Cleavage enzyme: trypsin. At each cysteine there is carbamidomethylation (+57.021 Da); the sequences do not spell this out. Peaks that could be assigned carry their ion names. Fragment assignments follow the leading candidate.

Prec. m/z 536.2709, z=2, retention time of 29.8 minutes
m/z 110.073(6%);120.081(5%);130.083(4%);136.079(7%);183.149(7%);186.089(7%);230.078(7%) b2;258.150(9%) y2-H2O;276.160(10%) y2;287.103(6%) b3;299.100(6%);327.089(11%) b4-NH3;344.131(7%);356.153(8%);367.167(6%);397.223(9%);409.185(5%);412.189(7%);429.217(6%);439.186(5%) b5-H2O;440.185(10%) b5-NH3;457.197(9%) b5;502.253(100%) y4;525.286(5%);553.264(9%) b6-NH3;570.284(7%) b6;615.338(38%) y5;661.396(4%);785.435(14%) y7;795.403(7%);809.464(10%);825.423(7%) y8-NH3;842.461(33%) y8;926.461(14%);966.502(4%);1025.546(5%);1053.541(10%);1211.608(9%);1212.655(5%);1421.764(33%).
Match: DNGGLIPEEK
Assignment confidence: very likely, 90%
Elemental formula: C45H74N12O18 | Theoretical neutral mass: 1070.5244 Da | Precursor mass error: +2.7 ppm | Share of listed intensity explained: 59% | Bonds covered: 5 of 9 | Residues the ladder does not order: D1-N2, G4-L5, P7-E8, E9-K10